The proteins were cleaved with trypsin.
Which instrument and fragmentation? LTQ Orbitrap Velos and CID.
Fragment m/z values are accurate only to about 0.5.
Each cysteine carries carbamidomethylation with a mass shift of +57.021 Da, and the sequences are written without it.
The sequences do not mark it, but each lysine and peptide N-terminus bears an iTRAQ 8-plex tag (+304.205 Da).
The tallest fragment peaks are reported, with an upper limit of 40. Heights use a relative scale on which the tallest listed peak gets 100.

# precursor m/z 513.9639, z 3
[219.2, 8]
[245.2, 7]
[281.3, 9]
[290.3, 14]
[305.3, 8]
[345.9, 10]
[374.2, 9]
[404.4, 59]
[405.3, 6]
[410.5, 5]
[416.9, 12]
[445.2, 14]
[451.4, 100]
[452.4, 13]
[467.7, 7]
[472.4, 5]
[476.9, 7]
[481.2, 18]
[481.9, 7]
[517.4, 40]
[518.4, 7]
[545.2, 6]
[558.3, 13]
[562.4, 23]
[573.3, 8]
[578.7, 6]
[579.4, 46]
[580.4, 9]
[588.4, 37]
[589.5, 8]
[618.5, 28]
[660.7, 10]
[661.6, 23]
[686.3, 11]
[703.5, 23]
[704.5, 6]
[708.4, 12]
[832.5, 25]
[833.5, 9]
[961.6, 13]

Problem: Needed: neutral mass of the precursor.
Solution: Take the m/z, subtract 1.00728, multiply what remains by 3, and you get 1538.870 Da.

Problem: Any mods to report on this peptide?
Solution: No, none to report.

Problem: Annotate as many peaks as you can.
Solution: 451.4 = y1, 579.4 = y2, 290.3 = y2++, 708.4 = y3, 476.9 = y5++, 404.4 = b1, 517.4 = b2, 588.4 = b3, 703.5 = b4, 832.5 = b5, 416.9 = b5++, 961.6 = b6, 481.2 = b6++, 545.2 = b7++, 562.4 = y2-NH3, 410.5 = y4-H2O++, 472.4 = b6-H2O++, 405.3 = b1 isotope, 452.4 = y1 isotope, 518.4 = b2 isotope, 580.4 = y2 isotope, 589.5 = b3 isotope, 704.5 = b4 isotope, 833.5 = b5 isotope

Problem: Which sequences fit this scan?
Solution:
* VIADEEQK, probability 99%

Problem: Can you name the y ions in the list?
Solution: y1, y2, y3 and y5.